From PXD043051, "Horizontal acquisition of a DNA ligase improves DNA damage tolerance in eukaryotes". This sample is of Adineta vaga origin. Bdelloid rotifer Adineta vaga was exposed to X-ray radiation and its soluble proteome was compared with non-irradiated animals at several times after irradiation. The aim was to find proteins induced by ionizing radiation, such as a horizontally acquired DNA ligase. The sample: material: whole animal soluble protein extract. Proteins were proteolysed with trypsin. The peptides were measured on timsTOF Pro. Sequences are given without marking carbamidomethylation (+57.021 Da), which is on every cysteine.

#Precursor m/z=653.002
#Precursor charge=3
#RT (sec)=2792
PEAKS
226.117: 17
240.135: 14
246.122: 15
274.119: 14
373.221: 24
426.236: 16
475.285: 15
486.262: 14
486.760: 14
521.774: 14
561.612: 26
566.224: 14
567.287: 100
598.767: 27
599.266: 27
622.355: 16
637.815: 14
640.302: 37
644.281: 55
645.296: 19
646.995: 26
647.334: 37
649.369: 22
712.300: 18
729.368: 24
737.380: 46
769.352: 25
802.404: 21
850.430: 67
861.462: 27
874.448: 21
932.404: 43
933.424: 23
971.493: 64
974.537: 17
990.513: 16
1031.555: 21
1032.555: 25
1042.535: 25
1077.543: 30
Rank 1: EKPQSITMAPHDFTNIK
Reliability: very high, 99%
Other contenders: nothing close
Bond coverage: 8 of 16 | Residues the ladder does not order: E1-K2, P3-I6, T7-M8, T14-K17
Peak identities: 475.285 is y4+, 622.355 is y5+, 737.380 is y6+, 874.448 is y7+, 971.493 is y8+, 1042.535 is y9+, 521.774 is y9++, 637.815 is y11++, 850.430 is y15++, 567.287 is y15+++, 729.368 is y13-NH3++, 240.135 is b2-H2O+, 646.995 is precursor-H2O+++, 647.334 is precursor-NH3+++, 426.236 is internal PQSI